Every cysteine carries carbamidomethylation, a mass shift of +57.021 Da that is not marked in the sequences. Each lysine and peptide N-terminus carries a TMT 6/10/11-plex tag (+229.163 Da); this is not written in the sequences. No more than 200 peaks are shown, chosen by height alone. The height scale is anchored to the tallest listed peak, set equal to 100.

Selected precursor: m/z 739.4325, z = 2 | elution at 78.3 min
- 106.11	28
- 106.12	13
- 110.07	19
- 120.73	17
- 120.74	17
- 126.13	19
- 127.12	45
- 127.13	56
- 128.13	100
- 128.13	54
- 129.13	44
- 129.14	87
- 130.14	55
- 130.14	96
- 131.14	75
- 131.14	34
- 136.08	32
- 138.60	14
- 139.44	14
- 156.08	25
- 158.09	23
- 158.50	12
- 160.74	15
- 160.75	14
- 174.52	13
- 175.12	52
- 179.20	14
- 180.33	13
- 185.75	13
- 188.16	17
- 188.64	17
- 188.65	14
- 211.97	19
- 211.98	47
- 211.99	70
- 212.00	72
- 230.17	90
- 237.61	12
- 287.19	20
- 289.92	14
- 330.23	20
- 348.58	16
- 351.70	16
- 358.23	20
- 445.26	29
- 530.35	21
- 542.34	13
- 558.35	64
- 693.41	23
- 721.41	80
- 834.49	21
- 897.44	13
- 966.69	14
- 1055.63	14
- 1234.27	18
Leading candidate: GASIYIIEQVR, 99%
Modified residues: only the fixed ones | Calculated mass: 1476.8503 Da | Explained intensity: 65% | Bond coverage: 7 of 10 | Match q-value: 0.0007 | Measured neutral mass: 1476.850 Da | Order not fixed by the main ion series: I7-V10
Peaks accounted for: reporter = 128.13 | reporter = 130.14 | cleaved tag = 230.17 | reporter = 129.14 | b5+ = 721.41 | reporter = 131.14 | b4+ = 558.35 | reporter = 127.13 | reporter = 130.14 | reporter = 128.13 | y1+ = 175.12 | reporter = 127.12 | reporter = 129.13 | reporter = 131.14 | imm(Y) = 136.08 | b3+ = 445.26 | a5+ = 693.41 | y1-NH3+ = 158.09 | b6+ = 834.49 | a4+ = 530.35 | a2+ = 330.23 | b2+ = 358.23 | b1+ = 287.19 | reporter = 126.13

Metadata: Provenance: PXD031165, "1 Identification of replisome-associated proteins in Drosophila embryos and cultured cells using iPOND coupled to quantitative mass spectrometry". The sample was prepared from Drosophila melanogaster. The enzyme used for digestion was trypsin. Precursor fragmentation: HCD.